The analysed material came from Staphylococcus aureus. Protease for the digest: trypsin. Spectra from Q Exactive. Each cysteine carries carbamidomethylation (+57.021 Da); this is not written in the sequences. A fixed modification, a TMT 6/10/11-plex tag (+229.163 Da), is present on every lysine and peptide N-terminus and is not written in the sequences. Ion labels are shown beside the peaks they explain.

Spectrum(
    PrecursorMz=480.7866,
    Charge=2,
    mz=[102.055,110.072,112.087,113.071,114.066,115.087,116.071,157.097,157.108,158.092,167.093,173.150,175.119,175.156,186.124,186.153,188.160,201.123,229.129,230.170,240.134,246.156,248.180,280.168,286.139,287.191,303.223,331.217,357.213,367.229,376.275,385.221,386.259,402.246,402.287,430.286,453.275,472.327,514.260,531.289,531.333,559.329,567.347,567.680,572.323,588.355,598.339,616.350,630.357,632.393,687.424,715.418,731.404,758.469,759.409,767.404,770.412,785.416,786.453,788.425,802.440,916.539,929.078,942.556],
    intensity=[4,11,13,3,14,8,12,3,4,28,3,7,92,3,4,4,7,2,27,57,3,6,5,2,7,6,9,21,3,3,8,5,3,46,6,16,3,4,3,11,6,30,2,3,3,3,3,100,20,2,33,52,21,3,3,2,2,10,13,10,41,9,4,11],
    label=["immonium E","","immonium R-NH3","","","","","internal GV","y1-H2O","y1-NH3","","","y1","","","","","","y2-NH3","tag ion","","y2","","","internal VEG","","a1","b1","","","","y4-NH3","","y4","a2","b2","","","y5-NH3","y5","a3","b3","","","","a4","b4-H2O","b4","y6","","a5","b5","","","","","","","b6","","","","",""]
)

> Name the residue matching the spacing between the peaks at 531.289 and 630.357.
For a gap of 99.068, the match is valine (V), with residue mass 99.068.

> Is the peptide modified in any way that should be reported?
No modifications to list.

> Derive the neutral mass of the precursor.
From (m/z − 1.00728) × 2 we get 959.559 Da.

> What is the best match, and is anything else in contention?
TVEGVAR
Confidence in the match: 0.99

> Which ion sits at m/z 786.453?
m/z 786.453 represents b6, namely the first 6 residues (TVEGVA), charge 1+.

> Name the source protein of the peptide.
ATP synthase subunit c (atpE, Q99SF0), residues 28 to 34.

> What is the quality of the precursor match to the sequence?
The error is -1.7 ppm, given a calculated m/z of 480.7874.

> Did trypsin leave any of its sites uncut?
There are none.